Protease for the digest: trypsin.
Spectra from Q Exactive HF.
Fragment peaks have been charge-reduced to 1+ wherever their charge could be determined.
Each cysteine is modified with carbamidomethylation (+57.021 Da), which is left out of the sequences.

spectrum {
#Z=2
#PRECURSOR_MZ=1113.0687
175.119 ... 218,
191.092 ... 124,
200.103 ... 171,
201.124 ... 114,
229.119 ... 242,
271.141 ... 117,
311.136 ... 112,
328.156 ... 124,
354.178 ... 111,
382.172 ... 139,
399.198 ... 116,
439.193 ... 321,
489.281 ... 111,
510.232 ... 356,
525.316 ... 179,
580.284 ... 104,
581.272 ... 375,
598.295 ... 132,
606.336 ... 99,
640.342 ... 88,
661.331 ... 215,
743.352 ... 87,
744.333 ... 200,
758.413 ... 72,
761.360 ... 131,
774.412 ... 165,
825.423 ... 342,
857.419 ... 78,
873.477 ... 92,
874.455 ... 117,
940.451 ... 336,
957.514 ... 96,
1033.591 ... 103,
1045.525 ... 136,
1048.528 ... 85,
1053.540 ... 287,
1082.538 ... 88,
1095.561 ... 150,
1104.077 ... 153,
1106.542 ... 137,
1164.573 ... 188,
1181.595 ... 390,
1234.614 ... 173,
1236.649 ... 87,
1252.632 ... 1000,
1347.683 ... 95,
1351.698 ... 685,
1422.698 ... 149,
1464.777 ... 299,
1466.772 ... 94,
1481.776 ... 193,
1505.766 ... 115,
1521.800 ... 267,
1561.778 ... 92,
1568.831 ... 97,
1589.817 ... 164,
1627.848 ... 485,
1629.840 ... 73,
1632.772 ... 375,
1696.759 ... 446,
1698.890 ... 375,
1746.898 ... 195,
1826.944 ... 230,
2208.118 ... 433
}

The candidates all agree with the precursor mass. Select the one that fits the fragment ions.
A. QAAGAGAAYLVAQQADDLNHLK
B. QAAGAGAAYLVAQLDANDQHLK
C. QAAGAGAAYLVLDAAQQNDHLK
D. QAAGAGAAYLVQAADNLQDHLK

Answer: B
The counts of b and y ions that match are 15 for A, 17 for B, 13 for C and 15 for D.

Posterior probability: 99%
Annotation: {"1252.632": "y11", "1351.698": "y12", "1627.848": "y14", "1181.595": "y10", "581.272": "b8-NH3", "1698.890": "y15", "510.232": "b7-NH3", "825.423": "y7", "940.451": "y8", "439.193": "b6-NH3", "1464.777": "y13", "1053.540": "y9", "229.119": "int. LD", "1826.944": "y17", "744.333": "b9-NH3", "1164.573": "y10-NH3", "525.316": "y4", "1234.614": "y11-H2O", "200.103": "b2", "1104.077": "precursor-H2O++", "382.172": "b5-NH3", "598.295": "b8", "761.360": "b9", "271.141": "b3", "399.198": "b5", "201.124": "int. LD-CO", "311.136": "b4-NH3", "580.284": "b8-H2O", "640.342": "y5", "743.352": "b9-H2O", "857.419": "b10-NH3"}